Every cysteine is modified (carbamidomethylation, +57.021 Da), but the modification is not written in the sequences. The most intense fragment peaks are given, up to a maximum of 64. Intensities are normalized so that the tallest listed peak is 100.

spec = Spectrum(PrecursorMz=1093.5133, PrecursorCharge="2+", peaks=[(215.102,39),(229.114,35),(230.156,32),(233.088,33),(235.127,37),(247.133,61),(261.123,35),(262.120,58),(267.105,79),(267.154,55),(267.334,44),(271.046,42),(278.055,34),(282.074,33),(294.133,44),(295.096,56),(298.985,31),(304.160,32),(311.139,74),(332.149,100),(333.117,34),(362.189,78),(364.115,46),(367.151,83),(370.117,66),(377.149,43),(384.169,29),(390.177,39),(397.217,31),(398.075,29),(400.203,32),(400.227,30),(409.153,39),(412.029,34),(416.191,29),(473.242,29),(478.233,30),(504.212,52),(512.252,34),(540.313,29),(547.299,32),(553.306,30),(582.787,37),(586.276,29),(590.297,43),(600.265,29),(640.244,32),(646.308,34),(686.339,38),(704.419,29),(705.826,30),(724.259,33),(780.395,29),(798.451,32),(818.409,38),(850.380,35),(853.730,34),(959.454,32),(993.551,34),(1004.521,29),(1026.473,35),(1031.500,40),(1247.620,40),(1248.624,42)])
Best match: MYNFDPAVENINPEYLEK (prob. 60%)
Matched peaks:
1248.624,y10
409.153,b3

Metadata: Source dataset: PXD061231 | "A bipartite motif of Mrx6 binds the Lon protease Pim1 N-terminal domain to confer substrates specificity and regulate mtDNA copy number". Taxonomy: Saccharomyces cerevisiae. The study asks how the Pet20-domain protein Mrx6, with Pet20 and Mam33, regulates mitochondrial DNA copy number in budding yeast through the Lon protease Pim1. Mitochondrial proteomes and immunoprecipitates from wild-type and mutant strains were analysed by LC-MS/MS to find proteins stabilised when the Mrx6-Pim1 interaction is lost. Conditions of this sample: material: mitochondria. Proteolysis: trypsin. Spectra were acquired on impact II. Processing: isotope clusters collapsed and converted to charge 1; other peaks left as measured.